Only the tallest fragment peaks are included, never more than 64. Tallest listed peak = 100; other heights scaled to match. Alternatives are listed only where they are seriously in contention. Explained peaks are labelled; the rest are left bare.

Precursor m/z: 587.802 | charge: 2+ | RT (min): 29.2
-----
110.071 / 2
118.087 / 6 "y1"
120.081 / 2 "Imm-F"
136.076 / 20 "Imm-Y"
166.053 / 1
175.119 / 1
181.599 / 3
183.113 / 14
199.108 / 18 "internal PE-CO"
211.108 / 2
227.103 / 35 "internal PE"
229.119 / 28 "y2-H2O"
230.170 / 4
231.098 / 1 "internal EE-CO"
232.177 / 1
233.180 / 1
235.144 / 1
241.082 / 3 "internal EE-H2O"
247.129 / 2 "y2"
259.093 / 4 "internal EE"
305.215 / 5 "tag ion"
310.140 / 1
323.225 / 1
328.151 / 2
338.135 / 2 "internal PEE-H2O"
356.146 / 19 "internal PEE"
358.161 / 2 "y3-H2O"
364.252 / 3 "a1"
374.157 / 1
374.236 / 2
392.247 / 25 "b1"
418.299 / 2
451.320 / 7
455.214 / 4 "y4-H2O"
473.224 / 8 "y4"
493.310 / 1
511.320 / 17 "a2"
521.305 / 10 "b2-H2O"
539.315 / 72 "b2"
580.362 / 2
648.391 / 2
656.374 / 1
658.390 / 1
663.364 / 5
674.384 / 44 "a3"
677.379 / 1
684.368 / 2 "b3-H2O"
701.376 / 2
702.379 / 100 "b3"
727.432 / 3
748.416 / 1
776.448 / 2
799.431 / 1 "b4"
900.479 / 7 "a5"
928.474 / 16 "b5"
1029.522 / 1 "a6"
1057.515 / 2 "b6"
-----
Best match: (+304.21)-SFYPEEV (prob. 99%)
Monoisotopic mass: 1173.5878 Da
Share of listed intensity explained: 87%
Bonds covered: 6 of 6
Protein: Heat shock cognate 71 kDa protein (Hspa8, P63017)
Location: 113-119
Organism: Mus musculus
Precursor neutral mass: 1173.589 Da
Specificity: one end was not made by the enzyme
Residues whose order the peaks leave open: none

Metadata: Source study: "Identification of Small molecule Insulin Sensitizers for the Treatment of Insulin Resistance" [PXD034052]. Organism of origin: Mus musculus. Recorded for this sample: multiplex: pooled TMTpro-16plex channels of mixed experimental conditions. Proteolytic enzyme: trypsin. Mass spectrometer Orbitrap Eclipse, fragmentation HCD.